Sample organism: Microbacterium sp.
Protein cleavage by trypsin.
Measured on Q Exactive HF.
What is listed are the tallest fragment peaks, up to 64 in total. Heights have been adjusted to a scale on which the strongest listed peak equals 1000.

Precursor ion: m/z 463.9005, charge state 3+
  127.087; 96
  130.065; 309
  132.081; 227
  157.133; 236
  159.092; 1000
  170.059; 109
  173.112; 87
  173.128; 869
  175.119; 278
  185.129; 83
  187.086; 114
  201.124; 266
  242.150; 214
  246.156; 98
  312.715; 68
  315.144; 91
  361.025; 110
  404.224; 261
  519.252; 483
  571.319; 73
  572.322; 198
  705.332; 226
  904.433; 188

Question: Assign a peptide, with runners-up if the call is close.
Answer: {"SLVWGAAWDQTR": "99%"}

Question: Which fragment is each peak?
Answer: y1 = 175.12; y3 = 404.22; y4 = 519.25; y5 = 705.33; y8 = 904.43; b2 = 201.12; a2 = 173.13; int WGA = 315.14; Imm-W = 159.09